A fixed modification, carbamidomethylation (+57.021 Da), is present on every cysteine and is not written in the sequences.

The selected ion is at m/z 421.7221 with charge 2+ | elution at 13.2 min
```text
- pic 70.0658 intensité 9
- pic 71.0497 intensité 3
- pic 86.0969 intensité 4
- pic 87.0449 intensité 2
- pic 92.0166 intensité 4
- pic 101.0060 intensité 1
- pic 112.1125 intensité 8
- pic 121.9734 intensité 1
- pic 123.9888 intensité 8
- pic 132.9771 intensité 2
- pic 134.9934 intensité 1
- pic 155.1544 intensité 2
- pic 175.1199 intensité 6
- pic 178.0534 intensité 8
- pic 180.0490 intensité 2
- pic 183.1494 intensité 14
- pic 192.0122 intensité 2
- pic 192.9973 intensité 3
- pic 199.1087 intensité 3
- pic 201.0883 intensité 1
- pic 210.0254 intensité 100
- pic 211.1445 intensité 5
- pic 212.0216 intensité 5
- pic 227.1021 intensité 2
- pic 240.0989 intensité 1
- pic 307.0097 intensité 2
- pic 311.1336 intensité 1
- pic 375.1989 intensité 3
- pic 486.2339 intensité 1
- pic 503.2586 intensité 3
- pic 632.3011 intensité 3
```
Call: IPEAQER - probable
Modifications: none | Formula: C35H59N11O13 | Calculated monoisotopic mass: 841.4294 Da | Mass error: +0.3 ppm | Intensity explained: 21% | From protein: Hemicentin-2 (Hmcn2, A2AJ76) | Protein's organism: Mus musculus | Measured neutral mass: 841.430 Da
Annotated peaks: 70.0658 imm. P, 86.0969 imm. L/I, 175.1199 y1, 183.1494 a2, 211.1445 b2, 486.2339 y4-NH3, 503.2586 y4, 632.3011 y5

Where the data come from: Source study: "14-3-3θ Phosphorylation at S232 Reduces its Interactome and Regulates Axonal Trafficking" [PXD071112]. The analysed material came from Mus musculus. Conditions of this sample: material: cerebral cortex; genotype: 14-3-3θ S232D knock-in; sex: female; time: 3 months of age; extract: anti-14-3-3θ immunoprecipitation. The peptides come from proteins digested with trypsin. Instrument used: LTQ Orbitrap Velos. Fragmentation used: HCD.